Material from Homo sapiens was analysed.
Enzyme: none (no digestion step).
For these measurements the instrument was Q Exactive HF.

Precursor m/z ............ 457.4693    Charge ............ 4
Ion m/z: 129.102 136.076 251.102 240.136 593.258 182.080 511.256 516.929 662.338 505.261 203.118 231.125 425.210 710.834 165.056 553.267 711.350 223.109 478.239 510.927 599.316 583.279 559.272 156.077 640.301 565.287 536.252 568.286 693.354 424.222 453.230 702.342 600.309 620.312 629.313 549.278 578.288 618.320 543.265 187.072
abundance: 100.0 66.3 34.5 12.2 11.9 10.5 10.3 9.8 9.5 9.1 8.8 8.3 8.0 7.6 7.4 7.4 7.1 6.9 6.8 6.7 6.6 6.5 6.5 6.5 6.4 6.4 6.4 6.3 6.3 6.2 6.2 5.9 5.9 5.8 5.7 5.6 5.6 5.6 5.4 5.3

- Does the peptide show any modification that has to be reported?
  None to report.

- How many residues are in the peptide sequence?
  The peptide is 15 residues long.

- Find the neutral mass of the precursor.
  Taking the proton mass 1.00728 off the m/z and then multiplying by 4 gives 1825.848 Da.

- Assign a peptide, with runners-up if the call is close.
  DYKGEVEKHTSQKDY - secure

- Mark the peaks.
  182.080 = y1, 425.210 = y3, 553.267 = y4, 640.301 = y5, 568.286 = y9^2, 710.834 = y12^2, 516.929 = y13^3, 593.258 = b5, 510.927 = b13^3, 549.278 = b14^3, 559.272 = y9-18^2, 702.342 = y12-17^2, 251.102 = a2, 136.076 = imm Y

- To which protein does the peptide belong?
  Hematopoietic lineage cell-specific protein (HCLS1, P14317), residues 139 to 153.

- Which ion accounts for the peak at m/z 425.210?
  The signal at m/z 425.210 is annotated y3: the last 3 residues (KDY), charge 1+.